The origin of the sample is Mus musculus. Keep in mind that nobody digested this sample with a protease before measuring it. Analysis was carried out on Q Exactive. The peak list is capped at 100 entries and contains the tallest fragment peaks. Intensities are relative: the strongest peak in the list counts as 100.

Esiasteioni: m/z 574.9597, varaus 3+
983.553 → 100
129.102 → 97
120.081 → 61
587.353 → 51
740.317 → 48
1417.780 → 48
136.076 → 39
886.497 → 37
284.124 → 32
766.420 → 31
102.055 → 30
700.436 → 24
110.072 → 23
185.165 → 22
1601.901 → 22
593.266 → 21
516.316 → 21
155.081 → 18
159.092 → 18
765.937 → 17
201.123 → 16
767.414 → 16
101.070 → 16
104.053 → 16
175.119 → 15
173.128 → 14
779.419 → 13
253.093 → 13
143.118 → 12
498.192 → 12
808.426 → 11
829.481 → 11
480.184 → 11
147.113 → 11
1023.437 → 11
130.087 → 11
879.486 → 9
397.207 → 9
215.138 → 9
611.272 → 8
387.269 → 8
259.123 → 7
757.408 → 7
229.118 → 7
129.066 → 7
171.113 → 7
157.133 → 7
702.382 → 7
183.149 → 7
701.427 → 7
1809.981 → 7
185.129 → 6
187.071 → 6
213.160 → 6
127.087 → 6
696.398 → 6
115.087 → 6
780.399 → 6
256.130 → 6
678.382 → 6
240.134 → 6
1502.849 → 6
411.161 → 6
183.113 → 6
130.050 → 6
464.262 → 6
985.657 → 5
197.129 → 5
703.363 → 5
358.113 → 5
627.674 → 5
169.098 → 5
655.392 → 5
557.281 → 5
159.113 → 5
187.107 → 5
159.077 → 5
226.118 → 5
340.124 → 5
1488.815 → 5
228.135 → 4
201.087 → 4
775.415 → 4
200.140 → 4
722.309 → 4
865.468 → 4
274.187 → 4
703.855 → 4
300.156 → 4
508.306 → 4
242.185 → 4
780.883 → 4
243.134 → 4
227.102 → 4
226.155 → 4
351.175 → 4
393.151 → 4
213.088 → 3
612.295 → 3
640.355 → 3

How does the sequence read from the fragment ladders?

At charge 3+, a precursor m/z of 574.9597 gives a neutral mass of 1721.857 Da.

y series, C-terminal residue first, counted from water plus a proton (19.018):
y1 175.119: +156.101 = R
y2 274.187: +99.068 = V
y3 387.269: +113.082 = L/I
y4 516.316: +129.047 = E
y5 587.353: +71.037 = A
y6 700.436: +113.083 = L/I
y7 829.481: +129.045 = E
y8 886.497: +57.016 = G
y9 983.553: +97.056 = P
From the last y ion to the whole peptide (MH+): 739.31 = unidentified residues

b ions read from the N-terminal end; the starting point is a proton (1.007):
b2 253.093: +252.086 = possibly D + H
b3 340.124: +87.031 = S
b4 411.161: +71.037 = A
b5 498.192: +87.031 = S
b6 611.272: +113.080 = L/I
b7 740.317: +129.045 = E
b ion 1023.437: +283.120 = possibly P + W

So far the sequence reads {252.086}SASLEPGELAELVR, with masses in place of the unread parts. Each L may be isoleucine.

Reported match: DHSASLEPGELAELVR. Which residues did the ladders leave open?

252.086 = DH (calculated 252.086)
Total: 1721.858 Da calculated, 1721.857 Da from the precursor.

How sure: 99%
Interpreted peaks: 983.553 (y9) | 587.353 (y5) | 740.317 (b7) | 886.497 (y8) | 284.124 (int(EPG)) | 102.055 (E immonium) | 700.436 (y6) | 110.072 (H immonium) | 593.266 (b6-H2O) | 516.316 (y4) | 175.119 (y1) | 253.093 (b2) | 498.192 (b5) | 829.481 (y7) | 480.184 (b5-H2O) | 1023.437 (b10) | 397.207 (int(LEPG)) | 611.272 (b6) | 387.269 (y3) | 411.161 (b4) | 340.124 (b3) | 722.309 (b7-H2O) | 274.187 (y2) | 300.156 (int(GEL)) | 393.151 (b4-H2O)